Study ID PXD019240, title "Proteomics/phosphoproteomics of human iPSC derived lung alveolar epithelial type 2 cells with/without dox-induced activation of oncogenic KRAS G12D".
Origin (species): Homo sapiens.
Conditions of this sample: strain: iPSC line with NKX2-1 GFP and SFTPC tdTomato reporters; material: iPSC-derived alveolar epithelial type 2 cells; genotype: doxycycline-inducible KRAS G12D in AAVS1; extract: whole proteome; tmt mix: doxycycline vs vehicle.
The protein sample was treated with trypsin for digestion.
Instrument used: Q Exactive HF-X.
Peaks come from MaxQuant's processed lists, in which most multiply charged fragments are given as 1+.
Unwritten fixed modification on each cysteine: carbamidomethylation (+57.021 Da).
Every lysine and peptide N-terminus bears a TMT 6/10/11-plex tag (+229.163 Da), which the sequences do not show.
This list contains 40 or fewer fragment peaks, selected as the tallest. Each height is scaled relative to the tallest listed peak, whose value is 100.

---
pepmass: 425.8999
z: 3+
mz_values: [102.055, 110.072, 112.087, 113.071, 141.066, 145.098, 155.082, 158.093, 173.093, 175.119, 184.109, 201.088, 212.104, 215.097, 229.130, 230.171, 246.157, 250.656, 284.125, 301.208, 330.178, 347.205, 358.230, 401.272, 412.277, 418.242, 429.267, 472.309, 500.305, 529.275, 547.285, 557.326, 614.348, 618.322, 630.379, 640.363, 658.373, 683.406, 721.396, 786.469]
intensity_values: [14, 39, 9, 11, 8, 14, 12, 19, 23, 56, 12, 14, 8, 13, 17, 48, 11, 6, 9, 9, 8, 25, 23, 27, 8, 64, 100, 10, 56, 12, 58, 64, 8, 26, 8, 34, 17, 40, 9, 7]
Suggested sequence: AGAAGTAEATAR - firm
Theoretical neutral mass: 1274.6782 Da
Intensity explained: 81%
Bonds covered: 11 of 11
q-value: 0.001
From protein: Basal cell adhesion molecule (BCAM, P50895)
Position in protein: 129-140
Order not shown by the fragments: none
Fragment assignments: immonium E 102.055 | immonium R-NH3 112.087 | internal TA-CO 145.098 | internal TA-H2O 155.082 | y1-NH3 158.093 | internal TA 173.093 | y1 175.119 | internal AE 201.088 | y2-NH3 229.130 | intact tag 230.171 | y2 246.157 | b1 301.208 | y3-NH3 330.178 | y3 347.205 | b2 358.230 | a3 401.272 | y4 418.242 | b3 429.267 | a4 472.309 | b4 500.305 | y5-H2O 529.275 | y5 547.285 | b5 557.326 | y6 618.322 | a6 630.379 | b6-H2O 640.363 | b6 658.373